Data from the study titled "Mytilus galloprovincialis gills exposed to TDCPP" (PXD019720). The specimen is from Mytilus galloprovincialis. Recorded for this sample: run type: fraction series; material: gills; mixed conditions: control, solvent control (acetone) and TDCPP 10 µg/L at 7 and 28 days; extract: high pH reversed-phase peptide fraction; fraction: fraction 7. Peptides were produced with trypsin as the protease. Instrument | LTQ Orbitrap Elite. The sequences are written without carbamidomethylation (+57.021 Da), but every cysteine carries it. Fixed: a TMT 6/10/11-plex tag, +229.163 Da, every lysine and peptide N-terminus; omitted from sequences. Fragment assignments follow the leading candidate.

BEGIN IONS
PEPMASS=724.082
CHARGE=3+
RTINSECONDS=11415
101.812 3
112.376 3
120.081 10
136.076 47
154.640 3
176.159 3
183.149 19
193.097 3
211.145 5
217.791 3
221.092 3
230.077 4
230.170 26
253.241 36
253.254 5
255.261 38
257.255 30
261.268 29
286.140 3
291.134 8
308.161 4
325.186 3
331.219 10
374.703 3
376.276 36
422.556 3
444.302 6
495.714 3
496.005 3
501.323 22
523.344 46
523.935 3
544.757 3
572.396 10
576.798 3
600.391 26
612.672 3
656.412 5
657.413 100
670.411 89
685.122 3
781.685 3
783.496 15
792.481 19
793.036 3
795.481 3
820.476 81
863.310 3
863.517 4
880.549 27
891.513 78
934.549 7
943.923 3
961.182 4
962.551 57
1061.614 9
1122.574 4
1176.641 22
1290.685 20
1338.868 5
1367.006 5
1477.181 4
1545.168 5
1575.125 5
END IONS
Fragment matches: 376.28: y1 +K, 523.34: y2 +F, 670.41: y3 +F, 783.50: y4 +I, 880.55: y5 +P, 331.22: b1 +T, 444.30: b2 +L, 501.32: b3 +G, 600.39: b4 +V, 657.41: b5 +G, 820.48: b6 +Y, 891.51: b7 +A, 962.55: b8 +A, 1061.61: b9 +V, 1176.64: b10 +D, 1290.69: b11 +N, 863.52: y5-NH3, 572.40: a4, 792.48: a6, 934.55: a8, 183.15: int. PI-CO, 193.10: int. GY-CO, 211.15: int. PI, 221.09: int. GY, 230.08: int. DN, 286.14: int. AVD, 325.19: int. NPI, 120.08: imm. F, 136.08: imm. Y, 230.17: intact tag
Best hit: TLGVGYAAVDNPIFFK, probability 99%
Elemental formula: C98[13C]8H162N20[15N]2O26
Explained intensity: 77%
Bond coverage: 15 of 15
Protein: NAD(P) transhydrogenase, mitochondrial (MGAL_10B079845, A0A8B6HSX3)
Residues: 1025-1040
Taxon: Mytilus galloprovincialis
Residues whose order the peaks leave open: none